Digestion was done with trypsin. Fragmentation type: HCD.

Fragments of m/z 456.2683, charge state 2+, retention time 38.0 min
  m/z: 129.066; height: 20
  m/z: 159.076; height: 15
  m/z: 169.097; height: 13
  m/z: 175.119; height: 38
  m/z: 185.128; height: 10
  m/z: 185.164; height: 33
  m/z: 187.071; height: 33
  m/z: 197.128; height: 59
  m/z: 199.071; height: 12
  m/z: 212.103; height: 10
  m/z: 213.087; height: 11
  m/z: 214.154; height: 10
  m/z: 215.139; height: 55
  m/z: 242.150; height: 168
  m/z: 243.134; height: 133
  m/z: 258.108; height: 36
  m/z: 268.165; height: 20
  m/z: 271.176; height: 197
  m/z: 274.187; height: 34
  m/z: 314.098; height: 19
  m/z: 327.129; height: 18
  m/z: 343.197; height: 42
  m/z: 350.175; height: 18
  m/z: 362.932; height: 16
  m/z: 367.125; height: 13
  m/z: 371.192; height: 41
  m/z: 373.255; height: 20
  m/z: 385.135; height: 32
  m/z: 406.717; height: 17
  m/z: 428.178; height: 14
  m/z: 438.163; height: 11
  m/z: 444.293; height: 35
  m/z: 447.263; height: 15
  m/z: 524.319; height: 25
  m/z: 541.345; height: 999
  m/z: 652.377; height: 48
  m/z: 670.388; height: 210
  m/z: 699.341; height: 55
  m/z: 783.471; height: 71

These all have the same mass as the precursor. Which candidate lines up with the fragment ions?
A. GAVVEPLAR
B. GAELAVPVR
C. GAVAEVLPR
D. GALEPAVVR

Answer: D, GALEPAVVR.

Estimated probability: 99%
Matched peaks: y5 (541.345), y6 (670.388), y5++ (271.176), b3 (242.150), LE internal (243.134), y7 (783.471), LE-CO internal (215.139), y6-H2O (652.377), a4 (343.197), b4 (371.192), y1 (175.119), y4 (444.293), y2 (274.187), y5-NH3 (524.319), y3 (373.255), b2 (129.066), PAV internal (268.165), precursor-H2O++ (447.263), PA internal (169.097), a3 (214.154), AL internal (185.128)